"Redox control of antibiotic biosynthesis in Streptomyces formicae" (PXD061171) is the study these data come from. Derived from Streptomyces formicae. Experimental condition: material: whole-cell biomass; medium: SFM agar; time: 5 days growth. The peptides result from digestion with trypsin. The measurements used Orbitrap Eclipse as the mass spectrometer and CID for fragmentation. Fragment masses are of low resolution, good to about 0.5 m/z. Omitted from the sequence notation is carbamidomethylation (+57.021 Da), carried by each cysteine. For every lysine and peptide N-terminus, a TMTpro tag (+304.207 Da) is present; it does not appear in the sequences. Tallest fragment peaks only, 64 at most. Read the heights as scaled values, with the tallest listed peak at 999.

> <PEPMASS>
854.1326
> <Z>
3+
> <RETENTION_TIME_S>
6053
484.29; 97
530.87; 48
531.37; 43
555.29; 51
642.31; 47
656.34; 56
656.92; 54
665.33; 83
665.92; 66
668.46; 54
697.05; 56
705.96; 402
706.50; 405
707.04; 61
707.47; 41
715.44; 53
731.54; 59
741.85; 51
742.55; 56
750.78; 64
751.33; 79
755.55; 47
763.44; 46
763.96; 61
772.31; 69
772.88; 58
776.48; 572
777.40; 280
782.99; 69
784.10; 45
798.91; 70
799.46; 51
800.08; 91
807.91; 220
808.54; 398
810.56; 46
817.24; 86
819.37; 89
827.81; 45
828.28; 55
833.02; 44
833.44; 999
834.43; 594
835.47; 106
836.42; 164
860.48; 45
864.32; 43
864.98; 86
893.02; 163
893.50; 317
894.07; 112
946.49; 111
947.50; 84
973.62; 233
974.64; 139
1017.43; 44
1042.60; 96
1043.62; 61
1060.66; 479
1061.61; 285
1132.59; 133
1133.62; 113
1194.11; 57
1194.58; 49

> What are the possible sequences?
#1 LIAEELSPATVDALGPDFEIR, probability 99%

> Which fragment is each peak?
531.37 [b2] | 665.33 [b10 2+] | 705.96 [b11-H2O 2+] | 731.54 [b4] | 776.48 [y6] | 777.40 [y6 isotope] | 807.91 [b13 2+] | 833.44 [y7] | 834.43 [y7 isotope] | 860.48 [b5] | 864.98 [b14 2+] | 893.50 [b15 2+] | 946.49 [y8] | 947.50 [y8 isotope] | 973.62 [b6] | 974.64 [b6 isotope] | 1042.60 [b7-H2O] | 1043.62 [b7-H2O isotope] | 1060.66 [b7] | 1061.61 [b7 isotope] | 1132.59 [y10] | 1133.62 [y10 isotope]

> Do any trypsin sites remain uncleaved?
The peptide contains none.

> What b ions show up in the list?
b2, b4, b5, b6, b7, b10, b13, b14 and b15.